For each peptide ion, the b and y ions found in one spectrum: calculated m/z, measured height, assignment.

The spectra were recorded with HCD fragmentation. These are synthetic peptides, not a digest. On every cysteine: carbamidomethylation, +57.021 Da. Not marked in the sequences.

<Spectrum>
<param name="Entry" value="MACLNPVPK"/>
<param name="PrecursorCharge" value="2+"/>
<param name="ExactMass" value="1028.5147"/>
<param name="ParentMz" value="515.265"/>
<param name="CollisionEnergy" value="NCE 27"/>
<m_z>147.113 203.085 244.166 363.116 414.226 440.287 449.744 476.200 554.330 590.242 667.414 687.295 786.364 827.444 898.482</m_z>
<rel>16 37 75 27 43 23 7 2 29 13 38 3 15 100 54</rel>
<ann>"y1" "b2" "y2" "b3" "y7²⁺" "y4" "y8²⁺" "b4" "y5" "b5" "y6" "b6" "b7" "y7" "y8"</ann>
</Spectrum>

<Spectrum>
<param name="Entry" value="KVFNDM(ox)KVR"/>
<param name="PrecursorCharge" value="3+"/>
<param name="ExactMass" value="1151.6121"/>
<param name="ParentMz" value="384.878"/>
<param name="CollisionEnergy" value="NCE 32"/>
<m_z>175.119 201.645 228.171 274.187 275.163 332.676 375.239 389.697 402.282 463.232 489.282 512.766 549.318 604.309 664.345 778.388 925.456</m_z>
<rel>82 5 5 100 27 8 5 22 70 42 5 10 15 18 25 35 8</rel>
<ann>"y1" "y3²⁺" "b2" "y2" "y4²⁺" "y5²⁺" "b3" "y6²⁺" "y3" "y7²⁺" "b4" "y8²⁺" "y4" "b5" "y5" "y6" "y7"</ann>
</Spectrum>

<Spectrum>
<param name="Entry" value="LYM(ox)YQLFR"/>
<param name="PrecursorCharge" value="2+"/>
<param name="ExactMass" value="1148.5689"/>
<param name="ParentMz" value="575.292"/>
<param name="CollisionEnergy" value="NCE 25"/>
<m_z>175.119 277.155 322.187 424.190 435.271 437.218 518.750 563.330 587.253 715.312 726.393 828.396 873.429 975.464 1036.492</m_z>
<rel>11 32 19 22 19 28 52 22 2 4 75 3 100 1 17</rel>
<ann>"y1" "b2" "y2" "b3" "y3" "y6²⁺" "y7²⁺" "y4" "b4" "b5" "y5" "b6" "y6" "b7" "y7"</ann>
</Spectrum>

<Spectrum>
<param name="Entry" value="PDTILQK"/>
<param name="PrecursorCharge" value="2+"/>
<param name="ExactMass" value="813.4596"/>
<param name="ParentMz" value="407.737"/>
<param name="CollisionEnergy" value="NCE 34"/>
<m_z>147.113 213.087 275.171 314.135 388.255 427.219 501.340 540.303 602.387 717.414</m_z>
<rel>87 76 54 100 75 51 20 11 45 84</rel>
<ann>"y1" "b2" "y2" "b3" "y3" "b4" "y4" "b5" "y5" "y6"</ann>
</Spectrum>

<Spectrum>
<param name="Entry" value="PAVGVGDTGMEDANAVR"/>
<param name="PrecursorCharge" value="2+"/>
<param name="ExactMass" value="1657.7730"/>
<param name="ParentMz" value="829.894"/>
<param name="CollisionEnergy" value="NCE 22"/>
<m_z>169.097 175.119 268.166 274.187 325.187 345.224 424.255 481.277 530.305 596.304 645.331 667.804 696.315 697.352 745.849 774.374 781.367 905.415 962.436 1063.484 1129.483 1178.511 1235.532 1334.600 1391.622 1484.669 1490.690</m_z>
<rel>21 11 31 3 30 5 59 13 20 25 6 3 16 12 59 10 16 9 24 40 12 18 100 16 49 5 9</rel>
<ann>"b2" "y1" "b3" "y2" "b4" "y3" "b5" "b6" "y5" "b7" "y6" "y13²⁺" "y14²⁺" "b8" "y15²⁺" "y7" "y16²⁺" "y8" "y9" "y10" "b12" "y11" "y12" "y13" "y14" "b16" "y15"</ann>
</Spectrum>

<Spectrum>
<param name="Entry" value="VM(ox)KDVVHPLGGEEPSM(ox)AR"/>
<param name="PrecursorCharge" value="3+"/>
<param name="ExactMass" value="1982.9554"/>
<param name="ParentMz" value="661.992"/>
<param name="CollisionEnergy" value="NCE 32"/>
<m_z>175.119 246.156 247.111 289.142 375.206 413.218 461.744 490.233 518.286 546.797 575.308 577.276 580.274 589.301 648.804 688.370 704.350 706.319 747.872 805.386 825.429 835.361 869.433 892.383 942.951 949.404 1062.488 1159.541 1296.600</m_z>
<rel>17 4 29 10 3 25 10 12 12 4 3 48 100 19 22 13 7 22 13 36 36 7 83 17 6 85 20 62 4</rel>
<ann>"y1" "y2" "b2" "y5²⁺" "b3" "b7²⁺" "b8²⁺" "b4" "b9²⁺" "b10²⁺" "b11²⁺" "y5" "y11²⁺" "b5" "y12²⁺" "b6" "b13²⁺" "y6" "y14²⁺" "y15²⁺" "b7" "y7" "y16²⁺" "y8" "y17²⁺" "y9" "y10" "y11" "y12"</ann>
</Spectrum>

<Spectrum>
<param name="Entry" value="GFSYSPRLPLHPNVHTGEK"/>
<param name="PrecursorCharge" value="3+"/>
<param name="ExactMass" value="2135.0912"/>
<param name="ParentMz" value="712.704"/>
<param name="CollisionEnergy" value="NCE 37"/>
<m_z>147.113 205.097 276.155 292.129 333.177 434.225 441.227 509.757 571.283 628.333 670.352 783.415 784.395 795.378 841.460 881.448 908.462 966.508 1118.599 1228.643 1255.658</m_z>
<rel>44 30 6 22 20 35 27 6 38 7 8 8 19 26 12 100 10 32 94 18 54</rel>
<ann>"y1" "b2" "y2" "b3" "y3" "y4" "y8²⁺" "y9²⁺" "y5" "b11²⁺" "y6" "b14²⁺" "y7" "b7" "y15²⁺" "y8" "b8" "y17²⁺" "b10" "y11" "b11"</ann>
</Spectrum>

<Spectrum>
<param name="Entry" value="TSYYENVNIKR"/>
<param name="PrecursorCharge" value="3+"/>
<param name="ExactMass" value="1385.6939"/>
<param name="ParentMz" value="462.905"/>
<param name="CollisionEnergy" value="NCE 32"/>
<m_z>175.119 189.087 265.674 303.214 315.208 352.150 372.230 416.298 436.751 518.283 530.341 599.814 629.409 643.330 743.452 872.495 1035.558</m_z>
<rel>44 45 4 24 5 3 18 20 31 71 77 18 35 8 89 100 39</rel>
<ann>"y1" "b2" "y4²⁺" "y2" "y5²⁺" "b3" "y6²⁺" "y3" "y7²⁺" "y8²⁺" "y4" "y9²⁺" "y5" "y10²⁺" "y6" "y7" "y8"</ann>
</Spectrum>

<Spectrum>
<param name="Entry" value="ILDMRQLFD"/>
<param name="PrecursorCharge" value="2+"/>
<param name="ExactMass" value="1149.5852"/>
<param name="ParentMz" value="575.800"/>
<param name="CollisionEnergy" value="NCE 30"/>
<m_z>134.045 227.175 281.113 342.202 379.205 435.747 519.258 629.344 678.357 757.403 809.397 870.487 924.424 1017.555 1037.508</m_z>
<rel>4 24 23 8 7 4 2 4 6 20 23 35 100 3 25</rel>
<ann>"y1" "b2" "y2" "b3" "b6²⁺" "b7²⁺" "y8²⁺" "b5" "y5" "b6" "y6" "b7" "y7" "b8" "y8"</ann>
</Spectrum>

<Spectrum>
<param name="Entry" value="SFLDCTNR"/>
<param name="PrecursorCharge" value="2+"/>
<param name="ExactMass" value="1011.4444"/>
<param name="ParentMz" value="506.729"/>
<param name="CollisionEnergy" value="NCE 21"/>
<m_z>175.119 235.108 289.162 348.192 389.679 390.210 463.219 550.240 623.249 665.267 778.351</m_z>
<rel>2 71 3 15 44 4 16 20 3 67 100</rel>
<ann>"y1" "b2" "y2" "b3" "y6²⁺" "y3" "b4" "y4" "b5" "y5" "y6"</ann>
</Spectrum>

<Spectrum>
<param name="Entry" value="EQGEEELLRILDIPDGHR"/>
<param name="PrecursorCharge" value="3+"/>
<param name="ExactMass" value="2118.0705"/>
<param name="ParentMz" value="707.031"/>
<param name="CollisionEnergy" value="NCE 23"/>
<m_z>175.119 258.108 291.143 347.685 369.199 405.199 461.741 484.226 542.767 581.279 596.333 599.309 652.875 655.851 694.363 709.417 713.365 769.907 773.939 809.390 838.460 902.981 922.474 931.492 1035.558</m_z>
<rel>4 22 37 18 10 3 4 3 7 100 23 9 22 7 20 16 23 9 22 49 35 7 16 87 5</rel>
<ann>"y1" "b2" "y5²⁺" "y6²⁺" "y3" "y7²⁺" "y8²⁺" "y4" "b9²⁺" "y5" "y10²⁺" "b10²⁺" "y11²⁺" "b11²⁺" "y6" "y12²⁺" "b12²⁺" "b13²⁺" "y13²⁺" "y7" "y14²⁺" "y15²⁺" "y8" "y16²⁺" "y9"</ann>
</Spectrum>

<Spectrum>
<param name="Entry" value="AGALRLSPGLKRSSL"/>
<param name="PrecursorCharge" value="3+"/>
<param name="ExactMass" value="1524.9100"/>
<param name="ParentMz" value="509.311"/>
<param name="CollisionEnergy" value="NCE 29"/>
<m_z>129.066 132.102 200.103 219.134 235.148 291.690 295.685 335.206 352.227 380.737 383.732 412.243 429.264 462.267 468.785 469.288 472.780 529.322 582.372 590.362 607.372 610.883 654.399 663.914 669.404 697.915 699.433 703.446 727.944 760.468 823.478 857.520 944.552</m_z>
<rel>15 12 6 2 3 3 4 12 6 2 3 6 61 9 2 8 7 4 7 32 11 4 1 24 43 7 43 8 100 27 17 27 2</rel>
<ann>"b2" "y1" "b3" "y2" "b5²⁺" "b6²⁺" "y5²⁺" "b7²⁺" "y6²⁺" "y7²⁺" "b8²⁺" "b9²⁺" "y8²⁺" "y4" "b10²⁺" "b5" "y9²⁺" "y10²⁺" "b6" "y5" "y11²⁺" "b12²⁺" "b13²⁺" "y12²⁺" "b7" "b14²⁺" "y13²⁺" "y6" "y14²⁺" "y7" "b9" "y8" "y9"</ann>
</Spectrum>

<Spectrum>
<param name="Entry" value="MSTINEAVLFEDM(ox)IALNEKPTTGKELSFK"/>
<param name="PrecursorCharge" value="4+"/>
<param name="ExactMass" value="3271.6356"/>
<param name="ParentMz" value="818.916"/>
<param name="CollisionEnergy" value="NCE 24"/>
<m_z>147.113 219.080 320.127 554.306 618.353 680.022 682.875 723.037 739.896 747.334 772.059 796.438 809.754 831.957 842.777 846.403 866.456 888.499 909.470 947.484 959.487 962.016 985.179 1018.862 1019.530 1042.851 1047.872 1083.526 1084.051 1157.585 1214.127 1263.662 1299.180</m_z>
<rel>17 33 17 17 8 17 17 17 17 17 75 50 75 83 33 33 33 25 8 50 33 17 8 8 100 8 17 17 67 83 50 17 17</rel>
<ann>"y1" "b2" "b3" "y10²⁺" "y11²⁺" "y18³⁺" "y12²⁺" "y19³⁺" "y13²⁺" "b7" "y20³⁺" "y14²⁺" "y21³⁺" "y15²⁺" "y22³⁺" "b8" "y23³⁺" "y16²⁺" "y24³⁺" "y25³⁺" "b9" "y17²⁺" "y26³⁺" "y27³⁺" "y18²⁺" "b28³⁺" "y28³⁺" "b19²⁺" "y19²⁺" "y20²⁺" "y21²⁺" "y22²⁺" "y23²⁺"</ann>
</Spectrum>

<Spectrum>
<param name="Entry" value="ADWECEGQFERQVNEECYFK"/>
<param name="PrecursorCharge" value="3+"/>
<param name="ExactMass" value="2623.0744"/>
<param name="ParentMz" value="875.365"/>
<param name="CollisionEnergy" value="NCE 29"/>
<m_z>147.113 187.071 294.181 373.151 457.245 502.193 617.275 662.224 686.819 746.318 751.341 791.266 824.875 888.904 917.415 976.346 981.936 989.403 1061.952 1088.472 1126.473 1219.512</m_z>
<rel>15 9 24 28 13 15 13 5 9 13 9 3 21 8 47 3 37 21 100 7 54 14</rel>
<ann>"y1" "b2" "y2" "b3" "y3" "b4" "y4" "b5" "y10²⁺" "y5" "y11²⁺" "b6" "y12²⁺" "y13²⁺" "y14²⁺" "b8" "y15²⁺" "y7" "y16²⁺" "y8" "y17²⁺" "y18²⁺"</ann>
</Spectrum>